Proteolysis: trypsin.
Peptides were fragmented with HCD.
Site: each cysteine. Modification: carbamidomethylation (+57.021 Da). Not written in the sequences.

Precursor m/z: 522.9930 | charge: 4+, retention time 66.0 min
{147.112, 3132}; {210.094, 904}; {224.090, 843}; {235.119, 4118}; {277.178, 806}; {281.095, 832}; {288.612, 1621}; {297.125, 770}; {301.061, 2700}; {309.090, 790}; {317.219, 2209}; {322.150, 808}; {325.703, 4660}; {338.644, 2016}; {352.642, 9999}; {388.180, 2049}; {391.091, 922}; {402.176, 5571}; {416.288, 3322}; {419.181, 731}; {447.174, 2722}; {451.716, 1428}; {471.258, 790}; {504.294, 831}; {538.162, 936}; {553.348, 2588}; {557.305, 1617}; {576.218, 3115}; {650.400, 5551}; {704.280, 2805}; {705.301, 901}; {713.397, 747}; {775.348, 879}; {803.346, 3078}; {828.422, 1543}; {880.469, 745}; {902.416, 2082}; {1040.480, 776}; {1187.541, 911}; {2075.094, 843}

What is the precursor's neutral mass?
It is 2087.943 Da, since (m/z − 1.00728) × 4 gives that value.

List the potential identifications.
1. HGDHEQVVFCN(+0.98)DPHVGLK (0.95)

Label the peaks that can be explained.
147.112: y1, 317.219: y3, 416.288: y4, 553.348: y5, 277.178: y5++, 650.400: y6, 325.703: y6++, 1040.480: y9, 1187.541: y10, 447.174: b4, 224.090: b4++, 576.218: b5, 288.612: b5++, 704.280: b6, 352.642: b6++, 803.346: b7, 402.176: b7++, 902.416: b8, 451.716: b8++, 419.181: a4, 775.348: a7, 235.119: int. PH, 391.091: int. CN(+0.98)D, 504.294: int. PHVGL, 538.162: int. FCN(+0.98)D